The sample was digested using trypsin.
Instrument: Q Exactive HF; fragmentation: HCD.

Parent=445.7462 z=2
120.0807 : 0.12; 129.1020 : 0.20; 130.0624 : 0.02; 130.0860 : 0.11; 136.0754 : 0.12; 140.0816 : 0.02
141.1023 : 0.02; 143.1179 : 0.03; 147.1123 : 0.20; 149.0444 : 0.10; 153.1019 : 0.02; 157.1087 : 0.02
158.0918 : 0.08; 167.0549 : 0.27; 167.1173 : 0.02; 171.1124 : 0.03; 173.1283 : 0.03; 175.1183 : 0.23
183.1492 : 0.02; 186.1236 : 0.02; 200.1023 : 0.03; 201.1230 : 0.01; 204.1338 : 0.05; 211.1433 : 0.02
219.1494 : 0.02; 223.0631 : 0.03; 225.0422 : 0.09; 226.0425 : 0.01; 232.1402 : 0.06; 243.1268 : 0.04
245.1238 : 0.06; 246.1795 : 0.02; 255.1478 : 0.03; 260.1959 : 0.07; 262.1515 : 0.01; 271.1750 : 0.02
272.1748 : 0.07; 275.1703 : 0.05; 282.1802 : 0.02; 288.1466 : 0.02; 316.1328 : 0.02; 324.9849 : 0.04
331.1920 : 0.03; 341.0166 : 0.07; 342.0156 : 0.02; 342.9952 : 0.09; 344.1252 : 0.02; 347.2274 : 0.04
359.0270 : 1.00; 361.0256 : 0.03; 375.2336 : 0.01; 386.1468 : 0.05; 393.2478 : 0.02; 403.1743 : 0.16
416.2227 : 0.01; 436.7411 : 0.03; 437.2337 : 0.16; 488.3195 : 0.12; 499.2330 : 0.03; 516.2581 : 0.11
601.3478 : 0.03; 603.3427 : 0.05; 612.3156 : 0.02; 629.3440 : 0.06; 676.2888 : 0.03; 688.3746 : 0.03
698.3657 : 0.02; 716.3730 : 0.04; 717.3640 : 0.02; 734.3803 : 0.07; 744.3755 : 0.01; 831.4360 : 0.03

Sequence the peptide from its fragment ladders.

With m/z 445.7462 and charge 2+, the precursor has a neutral mass of 889.478 Da.

Beginning at water plus a proton (19.018), read the y ions from the C-terminus:
y1 175.1183: +156.1005 = R
y2 262.1515: +87.0332 = S
y3 375.2336: +113.0821 = L/I
y4 488.3195: +113.0859 = L/I
y5 603.3427: +115.0232 = D
y6 734.3803: +131.0376 = M
Whole peptide (MH+) minus the last y ion: 156.10 = R

b ladder from the N-terminus, baseline proton = 1.007:
b2 288.1466: +287.1393 = possibly M + R, or T + W
b3 403.1743: +115.0277 = D
b4 516.2581: +113.0838 = L/I
b5 629.3440: +113.0859 = L/I
b6 716.3730: +87.0290 = S
From the last b ion up to MH+ less water: 156.10 = R

The matched sequence, RMDLLSR, has a theoretical mass of 889.480 Da. These steps cannot tell L from I.

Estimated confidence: 0.99
Fragment ions:
- y1, 175.12
- b3, 403.17
- prec-17^2, 437.23
- y4, 488.32
- b4, 516.26
- y1-17, 158.09
- y6, 734.38
- b5, 629.34
- y2-17, 245.12
- b3-17, 386.15
- y5, 603.34
- b6, 716.37
- a5, 601.35
- prec-18^2, 436.74
- b4-17, 499.23
- a6, 688.37
- y1-18, 157.11
- y6-17, 717.36
- b5-17, 612.32
- b6-18, 698.37
- b2, 288.15
- y2, 262.15
- y3, 375.23